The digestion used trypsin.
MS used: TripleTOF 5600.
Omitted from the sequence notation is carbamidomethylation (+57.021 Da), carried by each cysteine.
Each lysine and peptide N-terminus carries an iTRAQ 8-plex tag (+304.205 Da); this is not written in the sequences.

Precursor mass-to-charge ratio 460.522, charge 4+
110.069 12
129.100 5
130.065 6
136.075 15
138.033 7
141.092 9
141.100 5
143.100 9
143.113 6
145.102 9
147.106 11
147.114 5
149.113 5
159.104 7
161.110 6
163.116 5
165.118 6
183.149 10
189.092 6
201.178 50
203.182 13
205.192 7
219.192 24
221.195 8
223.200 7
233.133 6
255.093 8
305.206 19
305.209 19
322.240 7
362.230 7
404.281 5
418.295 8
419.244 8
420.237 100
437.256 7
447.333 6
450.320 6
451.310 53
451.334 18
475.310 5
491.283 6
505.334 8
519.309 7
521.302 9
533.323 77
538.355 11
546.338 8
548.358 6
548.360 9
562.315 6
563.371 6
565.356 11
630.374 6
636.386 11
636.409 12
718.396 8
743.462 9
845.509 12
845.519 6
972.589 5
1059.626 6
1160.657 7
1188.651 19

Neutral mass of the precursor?
M = (m/z − 1.00728) × 4 = 1838.059 Da.

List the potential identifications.
1. DRPTVVSELSK (0.99)

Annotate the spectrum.
y1 +K 451.310
y2 +S 538.355
y7++ 533.323
b1 +D 420.237
b5++ 437.256
b6 +V 972.589
b7 +S 1059.626
b8 +E 1188.651
b7-H2O++ 521.302
a8 1160.657

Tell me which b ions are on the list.
b1, b5, b6, b7 and b8.